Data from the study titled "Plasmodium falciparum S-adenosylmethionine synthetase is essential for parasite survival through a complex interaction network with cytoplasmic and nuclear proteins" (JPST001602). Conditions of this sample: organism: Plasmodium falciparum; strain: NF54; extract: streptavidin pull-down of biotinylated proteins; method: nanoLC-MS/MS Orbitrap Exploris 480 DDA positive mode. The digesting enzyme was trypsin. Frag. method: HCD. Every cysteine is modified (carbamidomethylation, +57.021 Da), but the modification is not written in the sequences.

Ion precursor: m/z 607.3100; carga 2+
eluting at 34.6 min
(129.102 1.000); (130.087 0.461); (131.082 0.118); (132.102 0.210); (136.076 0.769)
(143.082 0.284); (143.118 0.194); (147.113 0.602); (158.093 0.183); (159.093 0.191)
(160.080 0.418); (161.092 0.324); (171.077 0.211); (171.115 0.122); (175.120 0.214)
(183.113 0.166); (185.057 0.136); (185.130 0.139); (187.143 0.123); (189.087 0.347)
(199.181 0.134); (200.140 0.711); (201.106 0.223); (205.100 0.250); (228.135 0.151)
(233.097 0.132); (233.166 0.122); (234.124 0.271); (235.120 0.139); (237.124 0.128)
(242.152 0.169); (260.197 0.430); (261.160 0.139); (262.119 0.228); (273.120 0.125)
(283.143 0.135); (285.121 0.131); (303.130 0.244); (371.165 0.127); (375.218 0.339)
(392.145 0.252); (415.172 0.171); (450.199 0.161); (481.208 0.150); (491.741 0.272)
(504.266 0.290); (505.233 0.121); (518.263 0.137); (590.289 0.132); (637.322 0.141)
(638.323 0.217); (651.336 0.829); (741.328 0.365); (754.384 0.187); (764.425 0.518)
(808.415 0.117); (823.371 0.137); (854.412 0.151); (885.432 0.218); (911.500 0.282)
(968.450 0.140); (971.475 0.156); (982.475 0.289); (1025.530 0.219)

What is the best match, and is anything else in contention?
STNFIFEDLK
Confidence in the match: 99%

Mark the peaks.
129.102 → y(1)-18
651.336 → y(5)
147.113 → y(1)
764.425 → y(6)
130.087 → y(1)-17
260.197 → y(2)
189.087 → b(2)
161.092 → a(2)
504.266 → y(4)
392.145 → FED internal
303.130 → b(3)
1025.530 → y(8)
171.077 → b(2)-18
450.199 → b(4)
285.121 → b(3)-18
505.233 → IFED internal

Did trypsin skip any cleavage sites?
None present.

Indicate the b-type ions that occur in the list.
b2, b3 and b4.

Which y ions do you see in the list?
y1, y2, y4, y5, y6 and y8.

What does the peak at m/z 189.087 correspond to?
The ion b(2) accounts for m/z 189.087: the first 2 residues (ST), charge 1+.